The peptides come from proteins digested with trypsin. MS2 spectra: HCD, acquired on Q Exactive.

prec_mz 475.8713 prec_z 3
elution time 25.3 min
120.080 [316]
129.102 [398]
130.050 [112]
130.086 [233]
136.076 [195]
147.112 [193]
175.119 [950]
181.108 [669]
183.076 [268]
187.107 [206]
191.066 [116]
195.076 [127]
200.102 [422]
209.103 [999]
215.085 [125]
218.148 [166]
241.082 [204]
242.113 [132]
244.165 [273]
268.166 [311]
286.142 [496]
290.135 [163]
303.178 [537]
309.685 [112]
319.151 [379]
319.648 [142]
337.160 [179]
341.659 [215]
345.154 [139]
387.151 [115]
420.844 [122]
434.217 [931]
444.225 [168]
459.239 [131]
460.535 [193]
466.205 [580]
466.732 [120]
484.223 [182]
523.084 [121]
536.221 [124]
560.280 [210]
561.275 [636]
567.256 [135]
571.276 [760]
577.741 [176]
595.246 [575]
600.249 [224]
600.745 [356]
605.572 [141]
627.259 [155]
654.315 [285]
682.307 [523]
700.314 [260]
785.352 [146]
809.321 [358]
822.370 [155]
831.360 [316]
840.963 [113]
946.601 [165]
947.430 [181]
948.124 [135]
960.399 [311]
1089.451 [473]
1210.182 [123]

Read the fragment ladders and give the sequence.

For the precursor at m/z 475.8713 in charge state 3+, the neutral mass is 1424.592 Da.

y ladder, starting at 19.018 for water plus a proton, read from the C-terminus:
y1 175.119: +156.101 = R
y2 303.178: +128.059 = Q
y3 434.217: +131.039 = M
y4 571.276: +137.059 = H
y5 700.314: +129.038 = a gap consistent with E
y6 831.360: +131.046 = M
y7 960.399: +129.039 = E
y8 1089.451: +129.052 = E
End of the y ladder to MH+: 336.15 = an unresolved gap

b ions in order from the N-terminus, measured from a proton (1.007):
b2 209.103: +208.096 = a mass that would fit A + H
b3 337.160: +128.057 = Q
b4 466.205: +129.045 = E
b5 595.246: +129.041 = E

Partial sequence: <gap 208.096>QEEM<gap 129.038>HMQR.

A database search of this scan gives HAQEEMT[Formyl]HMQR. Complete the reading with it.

208.096 = HA (calculated 208.096)
129.038 = T[Formyl] (calculated 129.043)
Whole peptide: calculated 1424.593 Da, measured 1424.592.

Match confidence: 90%
Fragment annotation: {"175.119": "y(1)", "303.178": "y(2)", "434.217": "y(3)", "571.276": "y(4)", "286.142": "y(4)^2", "700.314": "y(5)", "831.360": "y(6)", "960.399": "y(7)", "1089.451": "y(8)", "209.103": "b(2)", "337.160": "b(3)", "466.205": "b(4)", "595.246": "b(5)", "682.307": "y(5)-H2O", "341.659": "y(5)-H2O^2", "536.221": "y(8)-H2O^2", "600.249": "y(9)-H2O^2", "600.745": "y(9)-NH3^2", "319.151": "b(3)-H2O", "181.108": "a(2)", "567.256": "a(5)", "200.102": "AQ internal", "387.151": "QEE internal"}